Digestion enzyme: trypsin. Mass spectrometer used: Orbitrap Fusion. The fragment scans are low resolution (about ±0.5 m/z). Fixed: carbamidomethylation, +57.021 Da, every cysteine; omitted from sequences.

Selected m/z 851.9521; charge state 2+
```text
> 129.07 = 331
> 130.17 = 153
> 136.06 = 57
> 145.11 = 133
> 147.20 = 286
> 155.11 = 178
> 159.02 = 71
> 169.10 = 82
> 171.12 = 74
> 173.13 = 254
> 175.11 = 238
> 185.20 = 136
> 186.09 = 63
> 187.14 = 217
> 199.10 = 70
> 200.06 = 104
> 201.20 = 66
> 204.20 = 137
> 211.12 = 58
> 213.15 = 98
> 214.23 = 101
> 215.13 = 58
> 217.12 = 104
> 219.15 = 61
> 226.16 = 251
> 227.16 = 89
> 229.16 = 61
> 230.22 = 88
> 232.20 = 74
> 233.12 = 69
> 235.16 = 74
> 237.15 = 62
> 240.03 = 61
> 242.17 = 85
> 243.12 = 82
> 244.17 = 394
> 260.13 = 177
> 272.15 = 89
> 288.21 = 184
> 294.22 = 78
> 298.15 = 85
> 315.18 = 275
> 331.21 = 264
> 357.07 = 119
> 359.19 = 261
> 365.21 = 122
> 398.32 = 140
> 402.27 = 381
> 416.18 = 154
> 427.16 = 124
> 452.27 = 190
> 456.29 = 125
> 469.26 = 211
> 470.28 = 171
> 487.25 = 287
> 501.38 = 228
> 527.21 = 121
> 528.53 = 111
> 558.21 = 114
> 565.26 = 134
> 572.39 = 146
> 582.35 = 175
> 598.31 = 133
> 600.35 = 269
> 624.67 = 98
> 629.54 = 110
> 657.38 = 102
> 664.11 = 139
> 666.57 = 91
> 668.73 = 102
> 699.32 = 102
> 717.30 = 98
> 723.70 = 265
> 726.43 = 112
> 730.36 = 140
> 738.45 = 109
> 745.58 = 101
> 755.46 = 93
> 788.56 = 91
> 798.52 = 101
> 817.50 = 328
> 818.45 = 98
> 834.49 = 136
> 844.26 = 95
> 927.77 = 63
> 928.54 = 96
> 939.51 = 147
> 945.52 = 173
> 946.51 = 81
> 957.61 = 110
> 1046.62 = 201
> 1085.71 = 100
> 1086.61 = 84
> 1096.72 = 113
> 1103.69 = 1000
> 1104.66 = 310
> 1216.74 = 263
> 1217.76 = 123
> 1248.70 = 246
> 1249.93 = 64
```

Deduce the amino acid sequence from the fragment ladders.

The precursor at m/z 851.9521 with charge 2+ has a neutral mass of 1701.890 Da.

The y ladder begins at 19.018 (water plus a proton) and is read from the C-terminus:
y1 147.20: +128.18 = K/Q
y2 260.13: +112.93 = L/I
y4 402.27: +142.14 = a gap consistent with A + A
y5 501.38: +99.11 = V
y6 629.54: +128.16 = K/Q
y8 817.50: +187.96 = a mass that would fit G + M, or S + T
y10 1046.62: +229.12 = a mass that would fit D + N, or K/Q + T
y11 1103.69: +57.07 = G
y12 1216.74: +113.05 = L/I
Remainder from the last y ion to MH+: 486.16 = a stretch of undetermined residues

b series | from N-terminus | start H+ (1.007):
b2 173.13: +172.12 = a mass that would fit A + T, or D + G
b3 244.17: +71.04 = A
b4 359.19: +115.02 = D
b5 487.25: +128.06 = K/Q
b6 600.35: +113.10 = L/I
b7 657.38: +57.03 = G

Reading, N- to C-terminus: <172.12>AD(K/Q)LG<229.12><187.96>(K/Q)V<142.14>L(K/Q) (unresolved stretches are given as masses). Leu and Ile weigh the same, so both are written L.

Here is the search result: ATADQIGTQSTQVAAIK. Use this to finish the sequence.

The gap of 172.12 is AT, calculated 172.085.
The gap of 229.12 is TQ, calculated 229.106.
The gap of 187.96 is ST, calculated 188.080.
The gap of 142.14 is AA, calculated 142.074.
The whole peptide comes to 1701.890 Da, against 1701.890 measured.

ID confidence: firm, 99%
Annotation:
mz,ion
1103.69,y11
244.17,b3
402.27,y4
129.07,y1-H2O
817.50,y8
1104.66,y11+i
487.25,b5
147.20,y1
600.35,b6
331.21,y3 or a4
1216.74,y12
359.19,b4
173.13,b2
226.16,b3-H2O
501.38,y5
469.26,b5-H2O
1046.62,y10
155.11,b2-H2O
260.13,y2
582.35,b6-H2O
945.52,y9 or a10
572.39,a6
145.11,a2
1217.76,y12+i
629.54,y6
657.38,b7
818.45,y8+i
928.54,y9-NH3